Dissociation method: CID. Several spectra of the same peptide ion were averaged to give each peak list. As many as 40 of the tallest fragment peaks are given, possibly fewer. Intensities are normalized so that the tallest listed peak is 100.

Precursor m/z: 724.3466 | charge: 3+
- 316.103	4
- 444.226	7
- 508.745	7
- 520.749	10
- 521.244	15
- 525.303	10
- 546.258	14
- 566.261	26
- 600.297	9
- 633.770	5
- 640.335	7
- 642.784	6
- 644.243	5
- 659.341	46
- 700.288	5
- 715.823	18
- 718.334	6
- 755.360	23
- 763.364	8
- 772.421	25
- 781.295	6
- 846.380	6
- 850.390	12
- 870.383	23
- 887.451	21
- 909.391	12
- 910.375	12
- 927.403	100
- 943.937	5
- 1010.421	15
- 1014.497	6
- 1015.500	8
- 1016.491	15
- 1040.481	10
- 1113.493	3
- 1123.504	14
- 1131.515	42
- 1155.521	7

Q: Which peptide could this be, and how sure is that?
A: ERPYILDEDIGDDDLQHK
Estimated confidence: almost certain
Also possible: none in contention

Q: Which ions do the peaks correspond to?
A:
| m/z | ion |
|---|---|
| 525.303 | y4 |
| 640.335 | y5 |
| 755.360 | y6 |
| 870.383 | y7 |
| 927.403 | y8 |
| 1040.481 | y9 |
| 520.749 | y9++ |
| 1155.521 | y10 |
| 642.784 | y11++ |
| 700.288 | y12++ |
| 546.258 | b4 |
| 659.341 | b5 |
| 772.421 | b6 |
| 887.451 | b7 |
| 444.226 | b7++ |
| 1016.491 | b8 |
| 508.745 | b8++ |
| 1131.515 | b9 |
| 566.261 | b9++ |
| 909.391 | y8-H2O |
| 910.375 | y8-NH3 |
| 633.770 | y11-H2O++ |
| 1113.493 | b9-H2O |
| 718.334 | p-H2O+++ |

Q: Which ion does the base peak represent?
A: Peak m/z 927.403 -> y8: the last 8 residues (GDDDLQHK), charge 1+.

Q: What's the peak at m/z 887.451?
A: m/z 887.451 is due to b7, that is, the first 7 residues (ERPYILD), charge 1+.

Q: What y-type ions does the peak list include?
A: y4, y5, y6, y7, y8, y9, y10, y11 and y12.